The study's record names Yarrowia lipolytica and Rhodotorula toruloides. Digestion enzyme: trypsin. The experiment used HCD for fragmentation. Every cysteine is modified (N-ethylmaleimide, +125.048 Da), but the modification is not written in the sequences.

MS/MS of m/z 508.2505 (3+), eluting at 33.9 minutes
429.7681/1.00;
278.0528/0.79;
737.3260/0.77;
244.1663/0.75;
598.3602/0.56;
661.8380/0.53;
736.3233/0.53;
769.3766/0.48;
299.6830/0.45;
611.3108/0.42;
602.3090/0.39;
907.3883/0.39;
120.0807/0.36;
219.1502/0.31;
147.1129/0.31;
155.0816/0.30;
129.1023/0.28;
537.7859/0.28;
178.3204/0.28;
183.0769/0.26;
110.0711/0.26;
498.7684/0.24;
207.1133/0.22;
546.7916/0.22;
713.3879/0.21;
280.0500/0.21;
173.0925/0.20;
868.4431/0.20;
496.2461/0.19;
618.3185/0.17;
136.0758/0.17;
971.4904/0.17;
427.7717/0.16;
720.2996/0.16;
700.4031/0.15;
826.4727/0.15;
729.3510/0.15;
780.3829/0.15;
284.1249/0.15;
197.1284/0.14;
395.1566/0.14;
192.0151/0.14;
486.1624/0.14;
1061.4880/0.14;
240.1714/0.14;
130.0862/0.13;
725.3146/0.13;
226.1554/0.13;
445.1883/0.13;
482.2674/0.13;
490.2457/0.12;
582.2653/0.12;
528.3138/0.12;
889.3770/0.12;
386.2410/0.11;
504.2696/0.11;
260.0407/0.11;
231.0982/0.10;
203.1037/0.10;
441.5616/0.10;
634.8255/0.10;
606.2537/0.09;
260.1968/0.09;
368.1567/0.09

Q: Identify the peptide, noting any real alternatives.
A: EATEEHIDPASVPK, 0.99

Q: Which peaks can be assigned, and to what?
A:
ion	m/z
H immonium	110.0711
y1-H2O+	129.1023
y1-NH3+	130.0862
y1+	147.1129
a2+	173.0925
b2-H2O+	183.0769
y2-H2O+	226.1554
y2+	244.1663
b3-H2O+	284.1249
y6++	299.6830
y12+++	441.5616
y9++	482.2674
y10-H2O++	537.7859
y10++	546.7916
y6+	598.3602
y11-H2O++	602.3090
y11++	611.3108
y12++	661.8380
y7+	713.3879
y8+	826.4727
b8-H2O+	907.3883